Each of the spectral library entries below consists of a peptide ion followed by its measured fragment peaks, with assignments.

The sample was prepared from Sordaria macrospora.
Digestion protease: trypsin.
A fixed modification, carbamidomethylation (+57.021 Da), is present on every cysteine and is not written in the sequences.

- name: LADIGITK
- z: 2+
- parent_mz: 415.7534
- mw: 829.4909
Mass | Intensity | ion
70.064 | 1 | 
72.081 | 2 | 
84.045 | 2 | 
84.081 | 2 | K-NH3 immonium
86.097 | 100 | L/I immonium
129.102 | 5 | y_1-H2O
130.086 | 2 | y_1-NH3
136.076 | 2 | 
147.112 | 5 | y_1
157.133 | 34 | a_2
170.060 | 1 | 
171.112 | 2 | internal IG
185.128 | 15 | b_2
187.144 | 1 | internal IT-CO
201.123 | 3 | y_4-NH3(2+)
203.103 | 1 | 
215.139 | 4 | internal IT
229.119 | 2 | internal DI
230.149 | 3 | y_2-H2O
248.160 | 16 | y_2
272.161 | 3 | a_3
286.139 | 7 | internal DIG
300.154 | 6 | b_3
301.790 | 2 | 
310.177 | 1 | 
357.176 | 6 | internal ADIG
361.245 | 3 | y_3
371.229 | 1 | 
399.221 | 2 | internal DIGI
418.266 | 11 | y_4
442.268 | 1 | a_5
470.260 | 1 | b_5
531.351 | 11 | y_5
587.320 | 1 | 
628.362 | 1 | y_6-H2O
646.376 | 20 | y_6
717.415 | 13 | y_7
Match probability: 99%

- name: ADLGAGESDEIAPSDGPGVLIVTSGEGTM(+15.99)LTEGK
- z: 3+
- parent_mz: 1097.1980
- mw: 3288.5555
Mass | Intensity | ion
226.156 | 3 | 
227.177 | 5 | internal LI
254.151 | 3 | internal PGV
300.120 | 3 | internal PSD
315.130 | 3 | internal GAGE
315.167 | 10 | y_3-H2O
333.177 | 11 | y_3
357.181 | 3 | b_4
383.186 | 3 | 
400.219 | 2 | a_5
424.255 | 4 | 
426.201 | 3 | 
428.215 | 6 | b_5
434.224 | 19 | y_4
485.233 | 4 | b_6
493.204 | 4 | 
511.215 | 15 | internal PSDGPG
517.185 | 2 | 
537.339 | 3 | 
547.308 | 13 | y_5
560.006 | 2 | 
564.277 | 4 | 
582.290 | 16 | 
583.283 | 3 | 
592.270 | 5 | 
596.258 | 3 | 
610.285 | 34 | 
613.255 | 4 | 
614.278 | 14 | b_7
631.265 | 2 | 
653.323 | 6 | 
663.316 | 2 | y_13(2+)
681.317 | 12 | 
685.311 | 4 | 
694.336 | 4 | y_6
695.358 | 5 | 
701.308 | 7 | b_8
705.346 | 3 | 
723.373 | 23 | 
724.364 | 7 | 
788.410 | 12 | y_8-CH4SO
794.397 | 13 | 
795.389 | 19 | y_7
816.338 | 4 | b_9
817.328 | 3 | 
831.355 | 3 | 
836.443 | 15 | 
840.964 | 3 | 
844.392 | 3 | 
852.414 | 38 | y_8
854.392 | 6 | 
869.893 | 3 | 
907.488 | 13 | 
927.370 | 15 | b_10-H2O
935.513 | 15 | 
945.378 | 21 | b_10
947.405 | 3 | 
974.481 | 30 | y_10-CH4SO
978.489 | 3 | 
981.449 | 10 | y_9
982.470 | 5 | 
987.397 | 3 | 
1006.551 | 3 | 
1017.412 | 5 | 
1020.470 | 3 | y_10-H2O
1022.454 | 4 | 
1030.462 | 3 | a_11
1037.558 | 4 | 
1038.479 | 63 | y_10
1040.471 | 25 | 
1041.454 | 11 | 
1058.462 | 50 | b_11
1061.506 | 22 | y_11-CH4SO
1063.534 | 5 | 
1076.528 | 20 | 
1081.519 | 5 | 
1082.046 | 6 | 
1107.523 | 4 | 
1111.493 | 16 | b_12-H2O
1125.516 | 59 | y_11
1129.500 | 100 | b_12
1162.559 | 20 | y_12-CH4SO
1175.548 | 3 | 
1209.541 | 4 | y_12-NH3
1210.530 | 5 | 
1226.555 | 97 | b_13
1244.608 | 4 | 
1261.614 | 21 | 
1306.622 | 4 | 
1307.612 | 4 | y_13-H2O
1325.622 | 52 | y_13
1327.609 | 14 | 
1371.185 | 4 | 
1374.695 | 11 | 
1438.715 | 22 | y_14
1439.701 | 30 | 
1488.797 | 4 | 
1551.761 | 16 | 
1739.748 | 7 | 
1851.869 | 5 | b_20
Match probability: 99%